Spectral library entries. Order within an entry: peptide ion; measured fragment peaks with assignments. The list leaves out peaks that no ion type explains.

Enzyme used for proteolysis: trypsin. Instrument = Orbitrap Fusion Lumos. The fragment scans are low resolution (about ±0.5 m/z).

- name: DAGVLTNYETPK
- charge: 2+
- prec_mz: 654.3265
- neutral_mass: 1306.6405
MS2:
129.12:414 [y1-H2O]
136.05:248 [imm. Y]
147.17:312 [y1]
159.04:182 [a2]
169.24:128 [b2-H2O]
187.10:301 [b2]
226.19:130 [y2-H2O or b3-H2O]
244.15:999 [y2 or b3]
315.22:249 [a4]
343.23:245 [b4]
345.23:187 [y3]
637.30:204 [y5]
645.67:629 [precursor-H2O 2+]
852.46:274 [y7]
965.50:494 [y8]
Confidence: secure

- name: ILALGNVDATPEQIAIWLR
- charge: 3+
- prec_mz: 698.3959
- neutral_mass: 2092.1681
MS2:
157.20:109 [y1-H2O]
175.21:243 [y1]
199.23:706 [a2]
227.16:767 [b2]
288.22:191 [y2]
298.23:379 [b3]
440.30:156 [a5]
457.29:109 [y3-NH3]
468.27:144 [b5]
474.26:454 [y3]
475.25:147 [y3 iso1]
563.28:249 [y9 2+]
565.39:107 [b6-NH3]
570.30:119 [y4-NH3]
582.38:114 [b6]
587.37:478 [y4]
588.39:184 [y4 iso1]
658.41:999 [y5]
659.39:400 [y5 iso1]
681.41:122 [b7]
771.47:451 [y6]
772.43:224 [y6 iso1]
796.42:122 [b8]
899.54:423 [y7]
900.52:252 [y7 iso1]
968.47:113 [b10]
1028.53:185 [y8]
1125.58:521 [y9]
1126.63:442 [y9 iso1]
Confidence: secure